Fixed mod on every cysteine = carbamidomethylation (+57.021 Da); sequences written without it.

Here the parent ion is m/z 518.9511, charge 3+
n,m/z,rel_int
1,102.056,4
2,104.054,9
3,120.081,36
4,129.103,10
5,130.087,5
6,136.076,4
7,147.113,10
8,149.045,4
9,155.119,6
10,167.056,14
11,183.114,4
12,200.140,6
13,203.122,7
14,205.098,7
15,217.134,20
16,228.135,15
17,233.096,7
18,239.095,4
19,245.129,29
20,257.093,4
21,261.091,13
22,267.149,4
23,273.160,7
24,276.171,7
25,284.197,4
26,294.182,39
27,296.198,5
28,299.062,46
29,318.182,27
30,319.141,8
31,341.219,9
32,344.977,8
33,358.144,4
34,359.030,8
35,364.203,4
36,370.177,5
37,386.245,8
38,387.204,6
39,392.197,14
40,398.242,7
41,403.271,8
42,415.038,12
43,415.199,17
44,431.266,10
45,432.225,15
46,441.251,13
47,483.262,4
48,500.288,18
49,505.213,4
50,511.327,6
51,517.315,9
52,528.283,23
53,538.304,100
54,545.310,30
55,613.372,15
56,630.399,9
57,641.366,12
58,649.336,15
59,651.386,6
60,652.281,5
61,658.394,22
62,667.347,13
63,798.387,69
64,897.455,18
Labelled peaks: 147.113: y1 | 294.182: y2 | 441.251: y3 | 538.304: y4 | 667.347: y5 | 798.387: y6 | 897.455: y7 | 205.098: b2 | 318.182: b3 | 431.266: b4 | 545.310: b5 | 658.394: b6 | 129.103: y1-H2O | 130.087: y1-NH3 | 276.171: y2-H2O | 649.336: y5-H2O | 528.283: b5-NH3 | 641.366: b6-NH3 | 403.271: a4 | 517.315: a5 | 630.399: a6 | 200.140: int(LN-CO) | 217.134: int(PF-CO) | 228.135: int(LN) | 233.096: int(ME-CO) | 245.129: int(PF) | 261.091: int(ME) | 284.197: int(GLL) | 341.219: int(LLN) | 358.144: int(MEP) | 392.197: int(PFF) | 398.242: int(GLLN) | 505.213: int(MEPF) | 102.056: imm(E) | 104.054: imm(M) | 120.081: imm(F)
Peptide call: FGLLNIVMEPFFK (confidence 0.99)
Formula: C77H115N15O17S
Share of listed intensity explained: 71%
Backbone bonds with an ion: 11 of 12
Protein: Dihydroxyacetone phosphate acyltransferase (GNPAT, O15228)
Protein positions: 257-269
Observed mass: 1553.831 Da
Stretches of unproven order: F1-G2

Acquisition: organism=Homo sapiens. Conditions of this sample: material: bladder tissue; method: LC-MS/MS, Q Exactive HF. The enzyme used for digestion was trypsin. Fragmentation technique: HCD.